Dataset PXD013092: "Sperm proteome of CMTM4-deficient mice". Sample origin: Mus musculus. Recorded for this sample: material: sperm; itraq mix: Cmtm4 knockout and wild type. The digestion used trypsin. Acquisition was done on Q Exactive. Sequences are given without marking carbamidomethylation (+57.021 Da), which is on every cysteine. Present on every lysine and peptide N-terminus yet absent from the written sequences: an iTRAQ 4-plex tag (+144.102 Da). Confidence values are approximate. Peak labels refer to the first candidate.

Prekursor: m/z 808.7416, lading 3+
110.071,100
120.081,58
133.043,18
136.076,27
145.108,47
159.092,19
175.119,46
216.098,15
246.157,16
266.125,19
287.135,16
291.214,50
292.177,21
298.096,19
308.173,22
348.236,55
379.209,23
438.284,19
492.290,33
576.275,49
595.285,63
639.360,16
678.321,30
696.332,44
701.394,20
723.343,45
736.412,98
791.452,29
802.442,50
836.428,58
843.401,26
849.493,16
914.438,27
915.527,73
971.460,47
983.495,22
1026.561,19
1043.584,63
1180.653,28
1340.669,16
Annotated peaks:
y1	175.119
y6	701.394
y7	802.442
y8	915.527
y9	1043.584
y10	1180.653
y11	1340.669
b1	308.173
b2	379.209
b4	595.285
b5	696.332
b6	843.401
b7	914.438
b8	971.460
y2-NH3	287.135
y9-NH3	1026.561
b5-H2O	678.321
internal-TN	216.098
internal-HQ	266.125
internal-CH	298.096
immonium H	110.071
immonium F	120.081
immonium C(cam)	133.043
immonium Y	136.076
intact tag	145.108
Ranking:
- YATDTFAGLCHQLTNALVER 99%
Mods: only the fixed ones
Formula: C103[13C]3H166N29[15N]O33S
Calculated mass: 2423.2025 Da
Backbone bonds with an ion: 14 of 19
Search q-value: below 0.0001
Neutral mass: 2423.203 Da
Order taken from the database: T3-D4, N15-E19